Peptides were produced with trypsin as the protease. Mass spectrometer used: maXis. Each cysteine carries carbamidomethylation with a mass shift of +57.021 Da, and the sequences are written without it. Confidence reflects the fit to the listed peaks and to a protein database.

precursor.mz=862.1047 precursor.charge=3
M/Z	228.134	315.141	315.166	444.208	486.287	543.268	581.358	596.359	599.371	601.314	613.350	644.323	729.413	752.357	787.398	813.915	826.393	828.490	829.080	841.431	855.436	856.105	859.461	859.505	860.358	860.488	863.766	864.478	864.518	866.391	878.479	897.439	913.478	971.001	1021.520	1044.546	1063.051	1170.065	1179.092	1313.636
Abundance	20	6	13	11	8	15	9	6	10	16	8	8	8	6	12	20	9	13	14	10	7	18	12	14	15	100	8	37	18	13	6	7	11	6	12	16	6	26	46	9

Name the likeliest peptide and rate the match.
VQSEVTDAKPEEVQSEVKPEEVK
Confidence: 0.99

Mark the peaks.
[(1179.092, "y21(2+)"), (1170.065, "b21(2+)"), (813.915, "y14(2+)"), (228.134, "b2"), (856.105, "p-18(3+)"), (1044.546, "y9"), (601.314, "y5"), (829.080, "y22(3+)"), (315.166, "b3"), (828.490, "y7"), (1021.520, "y18(2+)"), (913.478, "y16(2+)"), (444.208, "b4"), (1313.636, "b12"), (644.323, "b6"), (729.413, "y6"), (971.001, "y17(2+)")]